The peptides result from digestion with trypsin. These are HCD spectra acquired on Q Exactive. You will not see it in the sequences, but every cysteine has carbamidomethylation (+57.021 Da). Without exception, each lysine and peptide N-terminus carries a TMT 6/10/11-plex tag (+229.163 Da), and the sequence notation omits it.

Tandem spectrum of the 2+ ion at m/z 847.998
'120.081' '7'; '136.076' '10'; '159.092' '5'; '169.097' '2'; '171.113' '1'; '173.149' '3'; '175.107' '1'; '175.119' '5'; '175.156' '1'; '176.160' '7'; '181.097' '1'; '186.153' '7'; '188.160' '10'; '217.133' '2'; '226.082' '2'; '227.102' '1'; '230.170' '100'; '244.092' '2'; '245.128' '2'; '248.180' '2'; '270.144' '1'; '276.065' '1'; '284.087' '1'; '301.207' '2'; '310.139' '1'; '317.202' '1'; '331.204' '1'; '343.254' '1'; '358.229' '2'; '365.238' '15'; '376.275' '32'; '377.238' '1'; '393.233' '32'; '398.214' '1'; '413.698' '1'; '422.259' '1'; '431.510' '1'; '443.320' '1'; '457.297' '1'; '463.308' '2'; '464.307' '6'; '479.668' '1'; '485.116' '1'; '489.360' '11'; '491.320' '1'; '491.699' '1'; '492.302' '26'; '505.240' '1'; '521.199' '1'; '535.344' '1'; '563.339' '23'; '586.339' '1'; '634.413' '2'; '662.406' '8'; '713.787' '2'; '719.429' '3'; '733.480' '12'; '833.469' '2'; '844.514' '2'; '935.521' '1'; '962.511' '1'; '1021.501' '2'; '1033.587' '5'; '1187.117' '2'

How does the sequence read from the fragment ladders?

Charge 2+ and m/z 847.998 put the neutral mass of the precursor at 1693.981 Da.

Reading from the C-terminal end, the y series starts at water plus a proton (19.018):
y1 376.275: +357.257 = K(+229.16)
y2 489.360: +113.085 = L/I
y4 733.480: +244.120 = tentatively F + P, or L/I + M, order unknown
y? 1033.587: +300.107 = tentatively H + Y, or N + W, order unknown
From the final y ion to the full peptide (MH+): 661.40 = a gap, left open

b series, read from the N-terminus, beginning at a proton (1.007):
b1 393.233: +392.226 = Y with the terminal +229.16
b2 492.302: +99.069 = V
b3 563.339: +71.037 = A
b4 662.406: +99.067 = V
b5 719.429: +57.023 = G
b6 833.469: +114.040 = N
b7 962.511: +129.042 = E

These steps get as far as YVAVGNE<gap 244.120>LK, leaving the gaps open. I and L are not distinguished.

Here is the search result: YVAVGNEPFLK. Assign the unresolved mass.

- PF: calculated 244.121, observed 244.120
The peptide's calculated mass is 1693.981 Da.

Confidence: high, 99%
Fragment ions:
120.081,F immonium
136.076,Y immonium
171.113,internal VA
217.133,internal PF-CO
226.082,internal NE-H2O
227.102,internal EP
230.170,intact tag
244.092,internal NE
245.128,internal PF
365.238,a1
376.275,y1
393.233,b1
464.307,a2
489.360,y2
492.302,b2
535.344,a3
563.339,b3
634.413,a4
662.406,b4
719.429,b5
733.480,y4
833.469,b6
844.514,y5-H2O
962.511,b7
1033.587,y7